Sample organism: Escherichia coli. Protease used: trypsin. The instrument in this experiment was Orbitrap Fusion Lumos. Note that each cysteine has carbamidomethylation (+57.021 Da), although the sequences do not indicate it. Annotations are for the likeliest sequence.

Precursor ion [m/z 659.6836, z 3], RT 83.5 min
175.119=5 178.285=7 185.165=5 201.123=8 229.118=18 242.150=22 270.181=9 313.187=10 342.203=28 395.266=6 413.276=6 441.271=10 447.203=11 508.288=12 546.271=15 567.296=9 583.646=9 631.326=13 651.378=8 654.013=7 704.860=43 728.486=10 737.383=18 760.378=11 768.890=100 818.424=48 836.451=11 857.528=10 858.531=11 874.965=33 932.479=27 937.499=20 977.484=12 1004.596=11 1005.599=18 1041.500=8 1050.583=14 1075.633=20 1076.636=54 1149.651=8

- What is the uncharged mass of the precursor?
  1976.029 Da = 3 × (m/z − 1.00728).

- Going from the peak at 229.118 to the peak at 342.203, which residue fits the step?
  Observed difference: 113.085. Matching residue: leucine or isoleucine (L/I). Residue mass: 113.084.

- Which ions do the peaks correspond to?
  175.119 → y1 +R
508.288 → y4 +GYL
977.484 → y8
567.296 → y9++ +R
631.326 → y10++ +Q
704.860 → y11++ +F
768.890 → y12++ +Q
818.424 → y13++ +V
874.965 → y14++ +L
583.646 → y14+++
932.479 → y15++ +D
229.118 → b2 +LD
342.203 → b3 +L
441.271 → b4 +V
760.378 → y12-NH3++
201.123 → a2
413.276 → a4
654.013 → p-NH3+++

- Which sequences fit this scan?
  LDLVQFQRPAWDGYLR, probability 0.99